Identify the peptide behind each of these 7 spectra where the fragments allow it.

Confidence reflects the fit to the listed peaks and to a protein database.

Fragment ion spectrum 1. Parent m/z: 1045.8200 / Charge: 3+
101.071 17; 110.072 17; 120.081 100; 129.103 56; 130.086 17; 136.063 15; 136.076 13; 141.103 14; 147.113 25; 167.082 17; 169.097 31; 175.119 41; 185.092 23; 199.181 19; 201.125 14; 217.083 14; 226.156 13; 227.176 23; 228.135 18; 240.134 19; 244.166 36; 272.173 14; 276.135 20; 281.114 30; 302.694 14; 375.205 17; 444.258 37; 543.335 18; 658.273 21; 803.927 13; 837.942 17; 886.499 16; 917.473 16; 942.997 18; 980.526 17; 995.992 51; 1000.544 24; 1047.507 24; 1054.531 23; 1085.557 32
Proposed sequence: GNS[Phospho]RQDSLTIPLS[Phospho]PSVANHNTIEVPATR with an M+1 precursor
How sure: very low, 20%
Close rivals: GNSRQDS[Phospho]LTIPLS[Phospho]PSVANHNTIEVPATR with an M+1 precursor - very low, 20%; GNSRQDSLT[Phospho]IPLS[Phospho]PSVANHNTIEVPATR with an M+1 precursor - very low, 15%; GNS[Phospho]RQDSLTIPLSPS[Phospho]VANHNTIEVPATR with an M+1 precursor - very low, 10%
The peaks do not settle the modification site.
Annotation (best match): 175.12 [y1] | 444.26 [y4] | 886.50 [y8] | 1000.54 [y9] | 837.94 [y16-H3PO4 2+] | 943.00 [y18-H3PO4 2+] | 1054.53 [b10-H3PO4] | 101.07 [Q immonium] | 110.07 [H immonium]

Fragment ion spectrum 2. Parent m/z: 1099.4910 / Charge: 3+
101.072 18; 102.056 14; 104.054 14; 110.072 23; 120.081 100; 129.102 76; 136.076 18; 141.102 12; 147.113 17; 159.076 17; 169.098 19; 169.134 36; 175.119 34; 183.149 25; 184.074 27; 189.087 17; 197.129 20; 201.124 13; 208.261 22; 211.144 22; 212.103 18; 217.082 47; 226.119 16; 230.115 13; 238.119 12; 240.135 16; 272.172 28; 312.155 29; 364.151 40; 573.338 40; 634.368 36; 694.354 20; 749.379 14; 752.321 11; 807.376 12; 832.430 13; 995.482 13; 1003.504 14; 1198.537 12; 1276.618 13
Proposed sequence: SEFMKELEGDEAGTGTPVDTSSVTSS[Phospho]PSNKK with an M+1 precursor
How sure: very low, 35%
Close rivals: SEFMKELEGDEAGTGTPVDTSS[Phospho]VTSSPSNKK with an M+1 precursor - very low, 5%; SEFMKELEGDEAGTGTPVDTSSVT[Phospho]SSPSNKK with an M+1 precursor - very low, 5%
The peaks do not settle the modification site.
Annotation (best match): 147.11 [y1] | 573.34 [y5] | 807.38 [y15 2+] | 217.08 [b2] | 364.15 [b3] | 129.10 [y1-H2O] | 189.09 [a2] | 212.10 [internal-AGT-H2O] | 230.12 [internal-AGT] | 312.16 [internal-PVD] | 102.06 [E immonium] | 104.05 [M immonium] | 120.08 [F immonium]

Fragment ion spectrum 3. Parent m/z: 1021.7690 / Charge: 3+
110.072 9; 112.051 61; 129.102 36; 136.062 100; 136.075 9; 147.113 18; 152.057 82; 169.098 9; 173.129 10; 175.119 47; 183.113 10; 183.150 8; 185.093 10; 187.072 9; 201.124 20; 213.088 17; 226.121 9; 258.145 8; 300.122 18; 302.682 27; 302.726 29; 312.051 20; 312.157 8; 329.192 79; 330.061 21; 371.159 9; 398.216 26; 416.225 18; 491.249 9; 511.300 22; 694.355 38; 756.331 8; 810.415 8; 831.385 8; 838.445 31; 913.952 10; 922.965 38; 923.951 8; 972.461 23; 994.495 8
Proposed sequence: LSETASSPIQNGTSEANNASS[Phospho]PTELS[Phospho]PGR with an M+1 precursor
How sure: very low, 30%
Close rivals: LSETASSPIQNGTSEANNAS[Phospho]SPTELS[Phospho]PGR with an M+1 precursor - very low, 15%; LSETASS[Phospho]PIQNGTSEANNASSPTELS[Phospho]PGR with an M+1 precursor - very low, 5%
The peaks do not settle the modification site.
Annotation (best match): 175.12 [y1] | 329.19 [y3] | 201.12 [b2] | 398.22 [y4-H3PO4] | 511.30 [y5-H3PO4] | 838.45 [y8-H3PO4] | 183.11 [b2-H2O] | 312.16 [b3-H2O] | 173.13 [a2]

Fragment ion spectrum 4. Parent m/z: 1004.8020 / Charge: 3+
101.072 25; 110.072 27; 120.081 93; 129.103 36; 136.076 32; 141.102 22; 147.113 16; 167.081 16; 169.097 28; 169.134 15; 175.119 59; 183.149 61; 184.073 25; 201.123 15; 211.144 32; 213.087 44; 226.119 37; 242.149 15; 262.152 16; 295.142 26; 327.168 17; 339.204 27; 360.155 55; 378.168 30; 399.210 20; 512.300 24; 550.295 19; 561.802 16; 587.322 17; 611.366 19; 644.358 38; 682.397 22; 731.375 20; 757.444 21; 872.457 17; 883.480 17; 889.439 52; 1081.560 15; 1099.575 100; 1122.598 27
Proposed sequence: ETFMPQS[Phospho]PPRN[Deamidated]GAYAALPLGTGSPESVR with an M+1 precursor
How sure: low, 55%
Close rivals: n/a
Annotation: 175.12 [y1] | 587.32 [y5] | 731.38 [y7] | 889.44 [y9] | 1099.58 [y11] | 550.30 [y11 2+] | 378.17 [b3] | 1081.56 [y11-H2O] | 213.09 [b2-H2O] | 360.16 [b3-H2O] | 183.15 [internal-LP-CO] | 211.14 [internal-LP] | 226.12 [internal-PQ] | 101.07 [Q immonium] | 120.08 [F immonium] | 136.08 [Y immonium]

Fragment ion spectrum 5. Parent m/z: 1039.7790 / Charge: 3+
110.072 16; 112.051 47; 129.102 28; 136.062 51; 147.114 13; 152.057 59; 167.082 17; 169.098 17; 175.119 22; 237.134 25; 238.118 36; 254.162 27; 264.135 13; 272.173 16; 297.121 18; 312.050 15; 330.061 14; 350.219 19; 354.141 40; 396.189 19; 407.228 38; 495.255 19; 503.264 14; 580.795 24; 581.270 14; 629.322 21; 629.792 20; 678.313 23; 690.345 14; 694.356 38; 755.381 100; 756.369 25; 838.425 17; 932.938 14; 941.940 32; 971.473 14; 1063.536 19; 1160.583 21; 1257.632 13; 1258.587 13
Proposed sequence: TGS[Phospho]PAVTPGPGHNLSAAS[Phospho]PPPQT[Phospho]PGGSQGPR
How sure: very low, 35%
Close rivals: TGS[Phospho]PAVT[Phospho]PGPGHNLSAASPPPQT[Phospho]PGGSQGPR - very low, 15%; T[Phospho]GSPAVTPGPGHNLSAAS[Phospho]PPPQT[Phospho]PGGSQGPR - very low, 10%; TGS[Phospho]PAVTPGPGHNLS[Phospho]AASPPPQT[Phospho]PGGSQGPR - very low, 10%
The peaks do not settle the modification site.
Annotation (best match): 175.12 [y1] | 272.17 [y2] | 755.38 [y8] | 629.79 [y12 2+] | 678.31 [y13 2+] | 254.16 [y2-H2O] | 264.14 [y5-NH3 2+] | 838.43 [y9-H3PO4] | 1063.54 [y11-H3PO4] | 1160.58 [y12-H3PO4] | 580.80 [y12-H3PO4 2+] | 1257.63 [y13-H3PO4] | 629.32 [y13-H3PO4 2+] | 396.19 [b5-H3PO4] | 495.26 [b6-H3PO4] | 110.07 [H immonium]

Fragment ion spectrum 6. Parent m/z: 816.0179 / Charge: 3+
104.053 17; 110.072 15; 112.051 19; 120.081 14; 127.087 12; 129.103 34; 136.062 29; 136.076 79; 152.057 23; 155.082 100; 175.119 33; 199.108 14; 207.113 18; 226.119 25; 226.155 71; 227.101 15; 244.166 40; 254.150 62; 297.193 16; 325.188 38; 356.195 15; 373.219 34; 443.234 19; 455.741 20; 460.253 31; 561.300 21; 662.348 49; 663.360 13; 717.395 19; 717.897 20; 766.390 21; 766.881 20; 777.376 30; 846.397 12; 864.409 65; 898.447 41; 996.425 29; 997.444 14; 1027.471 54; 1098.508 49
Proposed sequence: KAS[Phospho]TTIS[Phospho]GGMPGVAYSDTTSPTR with an M+1 precursor
How sure: very low, 20%
Close rivals: KASTT[Phospho]IS[Phospho]GGMPGVAYSDTTSPTR with an M+1 precursor - very low, 15%; KAS[Phospho]TT[Phospho]ISGGMPGVAYSDTTSPTR with an M+1 precursor - very low, 15%; KAST[Phospho]TIS[Phospho]GGMPGVAYSDTTSPTR with an M+1 precursor - very low, 15%
The peaks do not settle the modification site.
Annotation (best match): 175.12 [y1] | 373.22 [y3] | 460.25 [y4] | 561.30 [y5] | 662.35 [y6] | 777.38 [y7] | 864.41 [y8] | 1027.47 [y9] | 1098.51 [y10] | 356.20 [y3-NH3] | 846.40 [y8-H2O] | 996.43 [b10-H3PO4] | 127.09 [internal-PG-CO] | 155.08 [internal-PG] | 199.11 [internal-PT] | 254.15 [internal-PGV] | 325.19 [internal-PGVA] | 104.05 [M immonium] | 136.08 [Y immonium]

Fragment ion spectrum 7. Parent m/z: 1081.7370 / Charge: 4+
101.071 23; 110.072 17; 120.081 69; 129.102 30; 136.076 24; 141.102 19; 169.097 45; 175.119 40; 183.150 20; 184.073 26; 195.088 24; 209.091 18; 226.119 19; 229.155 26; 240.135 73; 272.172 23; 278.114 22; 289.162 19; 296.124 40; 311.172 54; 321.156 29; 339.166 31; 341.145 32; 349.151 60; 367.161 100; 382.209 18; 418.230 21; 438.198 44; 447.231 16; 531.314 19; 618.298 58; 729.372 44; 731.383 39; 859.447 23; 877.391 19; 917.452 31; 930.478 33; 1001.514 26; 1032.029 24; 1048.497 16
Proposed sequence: unidentified

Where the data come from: Species sampled: Neurospora crassa. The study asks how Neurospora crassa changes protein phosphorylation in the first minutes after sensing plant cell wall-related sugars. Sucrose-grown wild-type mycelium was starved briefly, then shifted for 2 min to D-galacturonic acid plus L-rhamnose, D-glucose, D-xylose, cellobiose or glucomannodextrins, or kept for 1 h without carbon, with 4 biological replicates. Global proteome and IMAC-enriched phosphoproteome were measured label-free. Proteins were proteolysed with trypsin. Source instrument: Q Exactive.